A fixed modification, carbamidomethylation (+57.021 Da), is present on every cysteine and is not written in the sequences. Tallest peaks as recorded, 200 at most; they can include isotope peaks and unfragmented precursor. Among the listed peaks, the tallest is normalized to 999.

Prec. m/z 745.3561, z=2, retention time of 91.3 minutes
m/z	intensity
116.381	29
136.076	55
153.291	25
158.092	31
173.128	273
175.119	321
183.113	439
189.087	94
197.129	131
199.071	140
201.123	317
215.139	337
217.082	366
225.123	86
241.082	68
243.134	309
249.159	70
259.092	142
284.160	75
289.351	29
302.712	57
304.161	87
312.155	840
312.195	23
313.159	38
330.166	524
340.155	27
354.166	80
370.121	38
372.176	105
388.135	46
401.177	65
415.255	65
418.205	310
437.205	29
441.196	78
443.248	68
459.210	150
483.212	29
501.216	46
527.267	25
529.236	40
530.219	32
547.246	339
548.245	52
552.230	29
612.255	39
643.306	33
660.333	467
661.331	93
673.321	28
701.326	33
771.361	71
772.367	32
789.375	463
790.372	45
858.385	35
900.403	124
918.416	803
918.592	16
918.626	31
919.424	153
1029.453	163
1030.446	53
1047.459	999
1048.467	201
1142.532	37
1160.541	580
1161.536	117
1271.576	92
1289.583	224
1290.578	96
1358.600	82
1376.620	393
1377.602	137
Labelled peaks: 175.119 = y1, 304.161 = y2, 418.205 = y3, 547.246 = y4, 660.333 = y5, 789.375 = y6, 918.416 = y7, 1047.459 = y8, 1160.541 = y9, 1289.583 = y10, 1376.620 = y11, 201.123 = b2, 330.166 = b3, 443.248 = b4, 158.092 = y1-NH3, 401.177 = y3-NH3, 529.236 = y4-H2O, 530.219 = y4-NH3, 643.306 = y5-NH3, 771.361 = y6-H2O, 900.403 = y7-H2O, 1029.453 = y8-H2O, 1142.532 = y9-H2O, 1271.576 = y10-H2O, 1358.600 = y11-H2O, 183.113 = b2-H2O, 312.155 = b3-H2O, 173.128 = a2, 415.255 = a4, 189.087 = SE-CO internal, 199.071 = SE-H2O internal, 215.139 = EL-CO internal, 217.082 = SE internal, 225.123 = EL-H2O internal, 241.082 = EE-H2O internal, 243.134 = EL internal, 259.092 = EE internal, 354.166 = ELE-H2O internal, 370.121 = EEE-H2O internal, 372.176 = ELE internal, 388.135 = EEE internal, 459.210 = SELE internal, 501.216 = ELEE internal, 313.159 = b3-H2O M+1, 548.245 = y4 M+1, 661.331 = y5 M+1, 772.367 = y6-H2O M+1, 790.372 = y6 M+1, 919.424 = y7 M+1, 1048.467 = y8 M+1, 1161.536 = y9 M+1, 1290.578 = y10 M+1
Shortlist:
- ISELEEELENER (near certain)
Calculated mass: 1488.6944 Da; Error: +2.2 ppm; Backbone bonds with an ion: 11 of 11; From protein: Myosin-4 (unc-54, P02566); Measured neutral mass: 1488.698 Da

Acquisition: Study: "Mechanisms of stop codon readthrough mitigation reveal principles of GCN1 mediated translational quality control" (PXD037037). Organisms in this study: Caenorhabditis elegans and Homo sapiens. Cleavage enzyme: trypsin. Measured on Q Exactive HF (HCD).